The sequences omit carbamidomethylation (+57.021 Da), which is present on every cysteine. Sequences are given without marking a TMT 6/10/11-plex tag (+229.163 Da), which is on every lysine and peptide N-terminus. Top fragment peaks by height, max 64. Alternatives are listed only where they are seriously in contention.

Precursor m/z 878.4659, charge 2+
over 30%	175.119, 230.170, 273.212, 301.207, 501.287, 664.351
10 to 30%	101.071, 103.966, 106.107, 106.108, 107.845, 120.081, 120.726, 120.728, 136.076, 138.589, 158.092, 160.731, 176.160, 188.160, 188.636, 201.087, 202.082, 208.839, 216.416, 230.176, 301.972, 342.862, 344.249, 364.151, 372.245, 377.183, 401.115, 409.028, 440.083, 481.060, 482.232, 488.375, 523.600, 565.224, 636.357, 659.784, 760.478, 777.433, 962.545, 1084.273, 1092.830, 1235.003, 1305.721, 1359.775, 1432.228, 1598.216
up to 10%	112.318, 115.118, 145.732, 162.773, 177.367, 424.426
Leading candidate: AAEYLTQFSNNLR, probability 99%
Modified residues: only the fixed ones; Formula: C75[13C]4H123N20[15N]O24; Calculated monoisotopic mass: 1754.9154 Da; Precursor error: +1.0 ppm; Explained intensity: 47%; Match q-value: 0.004; Source protein: Precocious dissociation of sisters 5, isoform A (pds5, A1Z8S6); Protein's organism: Drosophila melanogaster; Observed mass: 1754.917 Da; Order taken from the database: T6-L12
Peak identities:
m/z 230.170: cleaved tag
m/z 664.351: b4
m/z 301.207: b1
m/z 175.119: y1
m/z 501.287: b3
m/z 273.212: a1
m/z 120.081: immonium F
m/z 372.245: b2
m/z 136.076: immonium Y
m/z 344.249: a2
m/z 364.151: AEY internal
m/z 777.433: b5
m/z 158.092: y1-NH3
m/z 101.071: immonium Q
m/z 377.183: TQF internal
m/z 636.357: a4

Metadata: The sample material stems from Drosophila melanogaster. Sample conditions: material: whole embryos; time: 3-5 h after egg laying (post-MZT); extract: iPOND streptavidin pull-down of EdU-labelled nascent chromatin; multiplexed conditions: EdU pulse and thymidine chase replicates. The peptides result from digestion with trypsin. Spectra were acquired by HCD fragmentation.